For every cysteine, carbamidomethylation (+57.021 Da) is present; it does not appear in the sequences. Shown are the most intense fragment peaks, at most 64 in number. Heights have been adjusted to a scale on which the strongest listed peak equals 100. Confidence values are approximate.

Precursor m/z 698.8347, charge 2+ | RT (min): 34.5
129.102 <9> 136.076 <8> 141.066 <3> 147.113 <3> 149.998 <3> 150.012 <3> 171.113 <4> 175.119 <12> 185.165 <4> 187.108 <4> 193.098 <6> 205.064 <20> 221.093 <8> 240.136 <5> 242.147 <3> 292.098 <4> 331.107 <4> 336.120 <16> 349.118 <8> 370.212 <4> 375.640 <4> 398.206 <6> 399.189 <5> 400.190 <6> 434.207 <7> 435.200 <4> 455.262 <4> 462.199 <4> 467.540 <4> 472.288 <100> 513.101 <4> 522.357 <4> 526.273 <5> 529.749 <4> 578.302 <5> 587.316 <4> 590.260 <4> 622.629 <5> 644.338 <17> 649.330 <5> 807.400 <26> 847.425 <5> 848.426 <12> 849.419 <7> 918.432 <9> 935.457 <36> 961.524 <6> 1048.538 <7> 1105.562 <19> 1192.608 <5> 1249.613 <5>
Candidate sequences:
1. M(ox)GSGIQYGDPSLR | 99%
Molecular formula: C58H93N17O21S
Monoisotopic mass: 1395.6453 Da
Intensity explained: 74%
Backbone bonds with an ion: 10 of 12
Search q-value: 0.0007
Order taken from the database: P10-L12
Fragment ions:
472.288: y4+
935.457: y8+
807.400: y7+
205.064: b2+
1105.562: y10+
644.338: y6+
336.120: YGD internal
175.119: y1+
918.432: y8-NH3+
221.093: YG internal
136.076: imm. Y
349.118: b4+
434.207: a5+
1048.538: y9+
398.206: b5-CH4SO+
193.098: YG-CO internal
1249.613: y12+
1192.608: y11+
587.316: y5+
590.260: b6+
462.199: b5+
292.098: b3+
331.107: b4-H2O+
455.262: y4-NH3+
171.113: GI internal
141.066: b2-CH4SO+

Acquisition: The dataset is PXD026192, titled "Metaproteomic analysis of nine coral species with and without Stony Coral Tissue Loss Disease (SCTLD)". Sample conditions: organism: Colpophyllia natans; material: coral nubbin (tissue with skeleton). Proteins were digested with trypsin. The instrument was Orbitrap Fusion Lumos.